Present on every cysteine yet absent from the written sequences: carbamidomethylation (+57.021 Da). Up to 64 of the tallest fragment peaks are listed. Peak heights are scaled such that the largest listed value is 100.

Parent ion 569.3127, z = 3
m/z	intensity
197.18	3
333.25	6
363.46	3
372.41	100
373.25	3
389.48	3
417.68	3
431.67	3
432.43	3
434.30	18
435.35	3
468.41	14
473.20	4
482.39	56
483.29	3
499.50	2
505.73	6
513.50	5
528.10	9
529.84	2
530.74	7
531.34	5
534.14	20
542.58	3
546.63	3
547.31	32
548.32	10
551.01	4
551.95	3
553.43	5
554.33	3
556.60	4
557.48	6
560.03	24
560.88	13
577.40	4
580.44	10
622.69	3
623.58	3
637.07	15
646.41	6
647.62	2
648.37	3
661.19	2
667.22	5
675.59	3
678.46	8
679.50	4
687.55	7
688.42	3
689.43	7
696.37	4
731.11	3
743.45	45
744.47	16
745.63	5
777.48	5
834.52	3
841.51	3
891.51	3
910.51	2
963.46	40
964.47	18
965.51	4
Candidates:
- VGHIGIAEGEPVITSAR, confident, 99%
Molecular formula: C74H124N22O24
Monoisotopic mass: 1704.9159 Da
Matched intensity: 65%
Precursor neutral mass: 1704.916 Da
Annotated peaks:
  333.25 y_3+
  434.30 y_4+
  547.31 y_5+
  646.41 y_6+
  743.45 y_7+
  372.41 y_7++
  529.84 y_10++
  577.40 b_6+
  648.37 b_7+
  777.48 b_8+
  834.52 b_9+
  963.46 b_10+
  482.39 b_10++
  580.44 b_12++
  637.07 b_13++
  687.55 b_14++
  678.46 b_14-H2O++
  435.35 y_4+ isotope
  548.32 y_5+ isotope
  744.47 y_7+ isotope
  964.47 b_10+ isotope

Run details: Sample origin: Magallana gigas. Conditions of this sample: material: gill mitochondria; extract: phosphoprotein-enriched mitochondrial proteins. Digestion was done with trypsin. Expect fragment mass errors of up to 0.5 m/z.